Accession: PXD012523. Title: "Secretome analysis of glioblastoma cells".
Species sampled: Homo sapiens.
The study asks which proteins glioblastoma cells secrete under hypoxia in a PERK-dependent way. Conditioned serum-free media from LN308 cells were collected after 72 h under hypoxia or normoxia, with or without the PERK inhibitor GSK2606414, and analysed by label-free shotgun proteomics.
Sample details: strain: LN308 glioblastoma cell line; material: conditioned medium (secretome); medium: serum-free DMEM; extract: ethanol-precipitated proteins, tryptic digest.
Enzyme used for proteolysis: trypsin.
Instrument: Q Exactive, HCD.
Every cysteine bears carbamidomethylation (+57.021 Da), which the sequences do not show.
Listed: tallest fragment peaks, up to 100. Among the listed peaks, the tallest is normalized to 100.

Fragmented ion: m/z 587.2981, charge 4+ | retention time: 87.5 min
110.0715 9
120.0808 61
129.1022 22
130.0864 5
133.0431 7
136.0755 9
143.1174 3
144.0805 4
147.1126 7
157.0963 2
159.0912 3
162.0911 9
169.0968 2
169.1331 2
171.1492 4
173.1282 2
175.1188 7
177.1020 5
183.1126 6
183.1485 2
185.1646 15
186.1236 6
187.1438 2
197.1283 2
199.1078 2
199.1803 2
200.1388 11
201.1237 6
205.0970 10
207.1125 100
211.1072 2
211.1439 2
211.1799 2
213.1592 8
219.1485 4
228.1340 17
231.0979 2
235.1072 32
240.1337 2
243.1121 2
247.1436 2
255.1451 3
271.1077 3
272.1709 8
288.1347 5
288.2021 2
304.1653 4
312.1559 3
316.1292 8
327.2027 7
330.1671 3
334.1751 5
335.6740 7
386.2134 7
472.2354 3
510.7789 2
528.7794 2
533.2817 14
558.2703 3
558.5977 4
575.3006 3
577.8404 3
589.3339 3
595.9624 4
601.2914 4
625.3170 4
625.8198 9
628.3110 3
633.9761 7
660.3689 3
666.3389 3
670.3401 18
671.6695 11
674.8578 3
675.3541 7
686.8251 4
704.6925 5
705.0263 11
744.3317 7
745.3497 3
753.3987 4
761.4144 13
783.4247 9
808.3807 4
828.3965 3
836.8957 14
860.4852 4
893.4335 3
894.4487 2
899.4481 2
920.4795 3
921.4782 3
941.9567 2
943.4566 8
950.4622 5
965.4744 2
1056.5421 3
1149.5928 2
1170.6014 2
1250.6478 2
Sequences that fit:
1. SFVLNLGKDSN(+0.98)NLCLHFNPR - low, 50%
2. SFVLNLGKDSNN(+0.98)LCLHFNPR - low, 45%
The site of the modification is ambiguous.
Protein: Galectin-1 (LGALS1, P09382); Residues: 30-49; Measured neutral mass: 2345.163 Da
Labelled peaks (best match):
mz,ion
110.0715,immonium H
120.0808,immonium F
133.0431,immonium C(cam)
175.1188,y1
185.1646,internal VL-CO
186.1236,internal GK
200.1388,internal LN-CO
207.1125,a2
213.1592,internal VL
219.1485,internal FV-CO
228.1340,internal LN
235.1072,b2
247.1436,internal FV
255.1451,y2-NH3
272.1709,y2
327.2027,internal VLN
334.1751,b3
335.6740,y5++
386.2134,y3
472.2354,y7++
528.7794,y8++
533.2817,y4
558.2703,y14+++
595.9624,y15+++
633.9761,y16+++
670.3401,y5
671.6695,y17+++
686.8251,y11++
704.6925,y18+++
705.0263,y18+++ isotope
744.3317,y12++
783.4247,y6
808.3807,y13++
836.8957,y14++
893.4335,y15++
941.9567,y16-NH3++
943.4566,y7
950.4622,y16++
1056.5421,y8